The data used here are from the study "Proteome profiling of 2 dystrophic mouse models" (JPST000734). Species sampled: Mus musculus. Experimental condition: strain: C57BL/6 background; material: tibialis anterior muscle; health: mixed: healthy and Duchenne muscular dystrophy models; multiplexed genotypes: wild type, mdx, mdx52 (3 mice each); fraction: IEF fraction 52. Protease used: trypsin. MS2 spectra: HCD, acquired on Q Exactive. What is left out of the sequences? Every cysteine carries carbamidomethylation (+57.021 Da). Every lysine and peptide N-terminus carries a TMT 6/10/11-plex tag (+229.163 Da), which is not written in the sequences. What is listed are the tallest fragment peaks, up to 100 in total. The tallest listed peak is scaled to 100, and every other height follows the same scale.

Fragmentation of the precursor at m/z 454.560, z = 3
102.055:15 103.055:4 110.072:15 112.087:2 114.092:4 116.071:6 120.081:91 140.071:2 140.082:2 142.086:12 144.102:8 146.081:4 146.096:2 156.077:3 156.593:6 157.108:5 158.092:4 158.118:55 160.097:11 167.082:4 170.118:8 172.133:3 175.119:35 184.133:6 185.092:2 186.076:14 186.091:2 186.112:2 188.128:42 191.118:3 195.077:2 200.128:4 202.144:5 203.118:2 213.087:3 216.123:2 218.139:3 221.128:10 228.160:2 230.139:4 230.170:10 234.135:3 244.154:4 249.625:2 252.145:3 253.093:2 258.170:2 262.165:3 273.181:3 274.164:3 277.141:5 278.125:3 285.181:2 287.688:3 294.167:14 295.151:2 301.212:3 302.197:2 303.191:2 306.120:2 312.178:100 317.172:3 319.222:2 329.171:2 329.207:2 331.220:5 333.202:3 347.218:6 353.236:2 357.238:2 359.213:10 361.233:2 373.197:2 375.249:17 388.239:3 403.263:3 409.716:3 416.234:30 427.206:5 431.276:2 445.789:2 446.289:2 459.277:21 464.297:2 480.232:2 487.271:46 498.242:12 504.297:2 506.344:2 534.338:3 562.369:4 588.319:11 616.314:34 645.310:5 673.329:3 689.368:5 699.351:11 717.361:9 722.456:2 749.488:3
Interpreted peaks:
  175.119 y1 +R
  312.178 y2 +H
  156.593 y2 2+
  427.206 y3 +D
  498.242 y4 +A
  249.625 y4 2+
  645.310 y5 +F
  359.213 b1 +E
  416.234 b2 +G
  487.271 b3 +A
  616.314 b4 +E
  717.361 b5 +T
  157.108 y1-H2O
  158.092 y1-NH3
  294.167 y2-H2O
  295.151 y2-NH3
  480.232 y4-H2O
  699.351 b5-H2O
  331.220 a1
  388.239 a2
  459.277 a3
  588.319 a4
  689.368 a5
  253.093 internal-DH
  102.055 imm(E)
  110.072 imm(H)
  112.087 imm(R-NH3)
  120.081 imm(F)
  230.170 cleaved tag
Matches:
#1 EGAETFADHR (0.99)
Chemical formula: C55[13C]4H89N16[15N]O20; Calculated monoisotopic mass: 1360.6574 Da; Share of listed intensity explained: 59%; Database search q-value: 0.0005; From protein: Talin-1 (Tln1, P26039); Position in protein: 2007-2016; Taxon: Mus musculus; Order not fixed by the main ion series: none